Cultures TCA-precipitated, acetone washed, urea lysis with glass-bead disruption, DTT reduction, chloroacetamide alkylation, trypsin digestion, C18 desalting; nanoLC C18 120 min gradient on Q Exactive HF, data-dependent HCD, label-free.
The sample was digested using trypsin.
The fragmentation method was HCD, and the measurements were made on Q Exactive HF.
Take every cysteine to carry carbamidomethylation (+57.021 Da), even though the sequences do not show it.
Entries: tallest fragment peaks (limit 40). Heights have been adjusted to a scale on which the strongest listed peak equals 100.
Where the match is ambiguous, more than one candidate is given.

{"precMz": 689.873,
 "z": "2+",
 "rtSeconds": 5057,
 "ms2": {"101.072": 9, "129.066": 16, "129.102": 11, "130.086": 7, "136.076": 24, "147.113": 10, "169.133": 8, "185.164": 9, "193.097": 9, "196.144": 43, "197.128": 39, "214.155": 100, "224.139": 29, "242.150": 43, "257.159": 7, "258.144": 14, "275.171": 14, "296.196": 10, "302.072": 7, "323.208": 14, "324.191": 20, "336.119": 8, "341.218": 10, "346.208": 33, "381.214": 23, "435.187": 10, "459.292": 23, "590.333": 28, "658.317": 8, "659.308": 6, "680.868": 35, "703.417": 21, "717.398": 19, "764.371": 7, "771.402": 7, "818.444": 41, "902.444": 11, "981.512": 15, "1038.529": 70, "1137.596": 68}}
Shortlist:
- QIVGYDIMLAQK 99%
Matched intensity: 81%
Backbone bonds with an ion: 10 of 11
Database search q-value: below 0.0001
From protein: Glutamate ABC transporter substrate-binding protein (BSQ49_12320, A0A3Q8CYI4)
Residues: 66-77
Organism: Liquorilactobacillus hordei
Measured neutral mass: 1377.731 Da
Ion assignments: 214.155 is a2, 1038.529 is y9, 1137.596 is y10, 242.150 is b2, 818.444 is y7, 680.868 is precursor-H2O++, 346.208 is y3, 224.139 is b2-H2O, 590.333 is y5, 136.076 is imm. Y, 459.292 is y4, 381.214 is b4-NH3, 703.417 is y6, 324.191 is b3-NH3, 981.512 is y8, 323.208 is b3-H2O, 258.144 is y2-NH3, 275.171 is y2, 902.444 is b8-H2O, 129.102 is y1-H2O, 341.218 is b3, 147.113 is y1, 435.187 is int. VGYD, 101.072 is a1, 658.317 is b6-H2O, 336.119 is int. GYD, 130.086 is y1-NH3, 257.159 is y2-H2O, 771.402 is b7-H2O, 659.308 is b6-NH3